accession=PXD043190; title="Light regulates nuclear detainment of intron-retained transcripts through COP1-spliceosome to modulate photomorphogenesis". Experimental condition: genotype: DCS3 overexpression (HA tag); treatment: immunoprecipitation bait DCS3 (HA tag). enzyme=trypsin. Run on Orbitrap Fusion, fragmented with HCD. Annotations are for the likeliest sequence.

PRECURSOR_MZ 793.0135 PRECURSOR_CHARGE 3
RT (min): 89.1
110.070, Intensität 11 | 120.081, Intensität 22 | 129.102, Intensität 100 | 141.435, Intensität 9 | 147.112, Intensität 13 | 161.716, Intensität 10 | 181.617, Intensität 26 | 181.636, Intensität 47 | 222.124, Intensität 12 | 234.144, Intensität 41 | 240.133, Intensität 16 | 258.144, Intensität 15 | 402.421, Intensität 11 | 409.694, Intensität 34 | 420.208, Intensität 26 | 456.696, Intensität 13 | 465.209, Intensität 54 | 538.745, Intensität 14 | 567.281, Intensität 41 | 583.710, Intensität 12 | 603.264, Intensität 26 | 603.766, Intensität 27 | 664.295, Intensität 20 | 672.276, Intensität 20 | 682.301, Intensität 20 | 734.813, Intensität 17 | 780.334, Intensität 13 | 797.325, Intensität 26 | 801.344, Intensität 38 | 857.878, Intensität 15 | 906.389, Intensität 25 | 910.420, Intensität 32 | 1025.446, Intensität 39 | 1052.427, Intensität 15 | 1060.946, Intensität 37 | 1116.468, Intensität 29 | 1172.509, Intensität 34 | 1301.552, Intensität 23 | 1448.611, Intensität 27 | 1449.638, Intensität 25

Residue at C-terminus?
K, lysine.

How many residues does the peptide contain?
Peptide length = 20 residues.

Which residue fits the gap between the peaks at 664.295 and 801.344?
The two peaks differ by 137.049; this matches histidine (H), residue mass 137.059.

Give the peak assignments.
{"147.112": "y1", "234.144": "y2", "420.208": "y4", "567.281": "y5", "682.301": "y6", "797.325": "y7", "910.420": "y8", "1025.446": "y9", "1172.509": "y10", "1301.552": "y11", "1448.611": "y12", "258.144": "b2", "664.295": "b6", "801.344": "b7", "465.209": "b8^2", "538.745": "b9^2", "603.264": "b10^2", "129.102": "y1-H2O", "780.334": "y13-NH3^2", "906.389": "y15-NH3^2", "1116.468": "y19-NH3^2", "240.133": "b2-H2O", "456.696": "b8-NH3^2", "110.070": "immonium H", "120.081": "immonium F", "603.766": "b10^2+i"}

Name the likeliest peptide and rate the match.
KEFGSDHQFEFDLDDFGESK
Conf.: 0.99

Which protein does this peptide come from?
UDP-N-acetylmuramoyl-L-alanyl-D-glutamate--2,6-diaminopimelate ligase MurE homolog, chloroplastic (MURE, F4I3P9), residues 212 to 231 (not unique: other genes encoding it, 3).

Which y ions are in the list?
y1, y2, y4, y5, y6, y7, y8, y9, y10, y11 and y12.

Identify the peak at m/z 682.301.
m/z 682.301 is labelled y6, which refers to the last 6 residues (DFGESK), charge 1+.

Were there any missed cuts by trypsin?
Yes, 1; the enzyme did not cut after K1.